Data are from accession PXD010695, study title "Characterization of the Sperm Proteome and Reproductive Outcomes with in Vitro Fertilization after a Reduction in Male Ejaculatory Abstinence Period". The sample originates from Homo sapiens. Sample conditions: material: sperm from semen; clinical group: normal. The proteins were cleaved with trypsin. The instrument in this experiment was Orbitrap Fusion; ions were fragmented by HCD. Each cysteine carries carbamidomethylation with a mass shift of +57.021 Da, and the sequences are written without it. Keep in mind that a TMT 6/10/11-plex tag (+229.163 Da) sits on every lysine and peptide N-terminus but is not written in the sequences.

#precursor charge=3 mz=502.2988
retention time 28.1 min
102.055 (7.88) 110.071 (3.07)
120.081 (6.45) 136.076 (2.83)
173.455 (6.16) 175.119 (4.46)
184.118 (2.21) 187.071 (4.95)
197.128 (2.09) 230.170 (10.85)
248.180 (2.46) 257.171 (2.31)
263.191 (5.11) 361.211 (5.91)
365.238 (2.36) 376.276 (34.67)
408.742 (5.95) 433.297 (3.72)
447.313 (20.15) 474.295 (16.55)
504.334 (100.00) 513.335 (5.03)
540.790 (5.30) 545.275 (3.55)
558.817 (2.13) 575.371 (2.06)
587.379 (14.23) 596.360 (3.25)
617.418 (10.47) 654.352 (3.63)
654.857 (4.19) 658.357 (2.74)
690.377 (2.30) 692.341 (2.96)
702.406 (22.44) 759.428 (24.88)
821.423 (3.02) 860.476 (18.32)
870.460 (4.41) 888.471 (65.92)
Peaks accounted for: 102.055 immonium E; 187.071 GE internal; 230.170 cleaved tag; 361.211 b1; 376.276 y1; 447.313 y2; 474.295 b2; 504.334 y3; 587.379 b3; 617.418 y4; 702.406 b4; 759.428 b5; 860.476 a6; 870.460 b6-18; 888.471 b6
Proposed peptide: MLLDGEIGAK
Reliability: 99%
PTMs: only the fixed ones | Calculated monoisotopic mass: 1503.8736 Da | Precursor mass error: +0.6 ppm | Matched intensity: 80% | Bonds covered: 9 of 9 | Organism: Homo sapiens | Measured neutral mass: 1503.875 Da | Order not fixed by the main ion series: none